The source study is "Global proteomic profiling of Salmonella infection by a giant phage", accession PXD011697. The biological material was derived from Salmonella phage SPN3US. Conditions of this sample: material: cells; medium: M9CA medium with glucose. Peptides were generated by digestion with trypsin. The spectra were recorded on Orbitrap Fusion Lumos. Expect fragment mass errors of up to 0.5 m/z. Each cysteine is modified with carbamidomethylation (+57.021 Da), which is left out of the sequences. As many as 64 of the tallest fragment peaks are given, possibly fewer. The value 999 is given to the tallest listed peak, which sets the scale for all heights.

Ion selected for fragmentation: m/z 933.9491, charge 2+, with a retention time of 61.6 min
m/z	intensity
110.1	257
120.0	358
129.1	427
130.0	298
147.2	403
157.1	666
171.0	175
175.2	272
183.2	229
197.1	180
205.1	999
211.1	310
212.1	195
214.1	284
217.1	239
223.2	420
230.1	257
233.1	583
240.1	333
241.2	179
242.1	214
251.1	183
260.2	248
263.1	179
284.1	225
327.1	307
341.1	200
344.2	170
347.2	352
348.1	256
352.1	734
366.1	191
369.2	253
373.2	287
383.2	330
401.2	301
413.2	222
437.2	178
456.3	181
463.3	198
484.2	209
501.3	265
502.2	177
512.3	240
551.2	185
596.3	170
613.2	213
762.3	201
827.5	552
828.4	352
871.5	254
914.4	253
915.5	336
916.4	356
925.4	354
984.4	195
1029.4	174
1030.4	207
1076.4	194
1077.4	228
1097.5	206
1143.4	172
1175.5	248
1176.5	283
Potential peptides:
1. TMFDTQNDSPTQQLLK (prob. 99%)
Formula: C79H127N21O29S; Calculated mass: 1865.8829 Da; Mass error: +0.4 ppm; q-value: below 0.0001; Protein match: Putative virion structural protein 6 (SPN3US_0062, G5DEF5); Organism: Salmonella phage; Precursor neutral mass: 1865.884 Da
Ions assigned: 120.0 Imm-F | 129.1 y1-18 | 147.2 y1 | 205.1 a2 | 233.1 b2 | 242.1 y2-18 | 260.2 y2 | 352.1 a3 | 373.2 y3 | 501.3 y4 | 596.3 b5 | 827.5 y7 | 828.4 y7+i | 914.4 y8 | 1029.4 y9 | 1143.4 y10